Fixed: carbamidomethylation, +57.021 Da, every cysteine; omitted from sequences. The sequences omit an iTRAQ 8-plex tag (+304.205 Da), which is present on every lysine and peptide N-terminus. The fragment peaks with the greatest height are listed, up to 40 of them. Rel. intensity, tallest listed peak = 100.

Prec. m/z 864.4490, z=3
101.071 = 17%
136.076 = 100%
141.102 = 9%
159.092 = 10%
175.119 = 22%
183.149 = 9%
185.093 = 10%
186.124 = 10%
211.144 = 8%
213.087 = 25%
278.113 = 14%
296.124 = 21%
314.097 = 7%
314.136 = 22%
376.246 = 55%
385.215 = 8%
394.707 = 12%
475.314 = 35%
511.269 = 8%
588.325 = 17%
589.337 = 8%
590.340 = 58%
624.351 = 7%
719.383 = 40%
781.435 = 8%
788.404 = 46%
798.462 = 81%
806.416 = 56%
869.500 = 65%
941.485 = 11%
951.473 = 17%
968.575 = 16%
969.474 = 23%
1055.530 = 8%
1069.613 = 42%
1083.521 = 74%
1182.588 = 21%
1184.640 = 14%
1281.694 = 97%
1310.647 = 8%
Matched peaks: 136.076 = imm(Y), 1281.694 = y11+, 798.462 = y6+, 1083.521 = b7+, 869.500 = y7+, 590.340 = b3+, 806.416 = b5+, 376.246 = b1+, 788.404 = b5-H2O+, 1069.613 = y9+, 719.383 = b4+, 475.314 = b2+, 213.087 = internal-PD, 969.474 = b6+, 314.136 = internal-PDT, 175.119 = y1+, 1182.588 = b8+, 296.124 = internal-PDT-H2O, 101.071 = imm(Q), 588.325 = y4+, 951.473 = b6-H2O+, 968.575 = y8+, 278.113 = internal-YN, 1184.640 = y10+, 941.485 = a6+, 159.092 = imm(W), 185.093 = internal-PD-CO, 183.149 = internal-PI-CO, 1055.530 = a7+, 211.144 = internal-PI, 385.215 = y3-NH3+, 781.435 = y6-NH3+, 1310.647 = b9+, 624.351 = internal-PIWNL
Candidate: AVDESYNVQPDTVAPIWNLR
Certainty: 0.99
Monoisotopic mass: 2590.3334 Da
Share of listed intensity explained: 95%
Cleavages seen: 16 of 19
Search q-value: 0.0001
Residues whose order the peaks leave open: P15-I16, W17-L19

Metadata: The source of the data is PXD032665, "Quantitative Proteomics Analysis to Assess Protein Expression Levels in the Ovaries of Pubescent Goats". The sample was prepared from Capra hircus. Protease for the digest: trypsin. MS/MS acquired on Q Exactive HF.